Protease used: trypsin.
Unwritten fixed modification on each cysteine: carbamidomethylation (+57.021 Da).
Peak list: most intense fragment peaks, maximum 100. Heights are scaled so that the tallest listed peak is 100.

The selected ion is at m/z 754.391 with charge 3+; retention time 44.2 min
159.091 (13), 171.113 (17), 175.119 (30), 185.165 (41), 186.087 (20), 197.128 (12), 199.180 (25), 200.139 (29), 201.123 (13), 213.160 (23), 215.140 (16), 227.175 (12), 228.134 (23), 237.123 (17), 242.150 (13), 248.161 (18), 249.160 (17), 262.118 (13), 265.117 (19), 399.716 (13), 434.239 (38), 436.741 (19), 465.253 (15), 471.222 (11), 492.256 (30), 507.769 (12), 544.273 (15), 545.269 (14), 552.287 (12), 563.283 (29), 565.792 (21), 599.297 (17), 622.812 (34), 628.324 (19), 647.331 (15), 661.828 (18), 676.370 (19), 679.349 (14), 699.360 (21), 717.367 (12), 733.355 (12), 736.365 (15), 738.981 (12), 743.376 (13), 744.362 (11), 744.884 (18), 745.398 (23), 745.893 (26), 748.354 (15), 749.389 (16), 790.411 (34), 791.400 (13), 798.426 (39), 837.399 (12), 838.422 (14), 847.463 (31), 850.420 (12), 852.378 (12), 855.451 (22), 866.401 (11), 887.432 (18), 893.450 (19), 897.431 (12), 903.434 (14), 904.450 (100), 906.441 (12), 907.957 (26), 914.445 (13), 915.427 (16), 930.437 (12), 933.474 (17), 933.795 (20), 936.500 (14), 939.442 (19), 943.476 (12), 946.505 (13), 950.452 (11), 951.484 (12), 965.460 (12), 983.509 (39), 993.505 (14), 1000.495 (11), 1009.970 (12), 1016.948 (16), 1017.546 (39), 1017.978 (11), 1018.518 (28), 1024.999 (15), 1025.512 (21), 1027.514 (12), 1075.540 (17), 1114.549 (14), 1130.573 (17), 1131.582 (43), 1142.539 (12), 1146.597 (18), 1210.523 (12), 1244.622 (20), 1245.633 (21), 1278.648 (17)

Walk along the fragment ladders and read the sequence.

The neutral mass of the precursor (m/z 754.391, 3+) is 2260.151 Da.

The y series is read from the C-terminus and starts from water plus a proton (19.018):
y2 248.161: +229.143 = a gap that may be K + T (this step gives no order)
y3 434.239: +186.078 = W
y4 563.283: +129.044 = E
y5 676.370: +113.087 = L/I
y6 790.411: +114.041 = N
y7 904.450: +114.039 = N
y8 1017.546: +113.096 = L/I
y9 1131.582: +114.036 = N
y10 1278.648: +147.066 = F
How far from the last y ion to MH+? 982.51 = a gap, left open

b series, read from the N-terminus, starting from a proton (1.007):
b2 200.139: +199.132 = a gap that may be A + K (this step gives no order)
b 465.253: +265.114 = a gap that may be H + Q (this step gives no order)
b 628.324: +163.071 = Y
b 699.360: +71.036 = A
b 798.426: +99.066 = V
b 855.451: +57.025 = G
b 983.509: +128.058 = Q
b 1130.573: +147.064 = F
b 1244.622: +114.049 = N

Sequence with mass gaps: (199.132 Da)(265.114 Da)YAVGQFNLNNLEW(229.143 Da). Mass does not tell L from I, so L stands for either.

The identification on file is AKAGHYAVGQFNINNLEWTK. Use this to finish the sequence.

- AK: calculated 199.132, observed 199.132
- AGH: calculated 265.117, observed 265.114
- TK: calculated 229.143, observed 229.143
The whole peptide comes to 2260.139 Da, against 2260.151 measured.

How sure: probable, 90%
Labelled peaks:
imm. W	159.091
int. AV	171.113
int. GQ	186.087
b2	200.139
int. NI	228.134
y2	248.161
int. FN	262.118
b8^2	399.716
y3	434.239
b5	465.253
int. NNLE	471.222
b10^2	492.256
y4-18	545.269
y4	563.283
b11^2	565.792
b12^2	622.812
b6	628.324
y5	676.370
b13^2	679.349
b7	699.360
b14^2	736.365
y6	790.411
b8	798.426
b9-17	838.422
b9	855.451
y7-17	887.432
y7	904.450
b10	983.509
y8-17	1000.495
y8	1017.546
y9-17	1114.549
b11	1130.573
y9	1131.582
b12	1244.622
b12 iso1	1245.633
y10	1278.648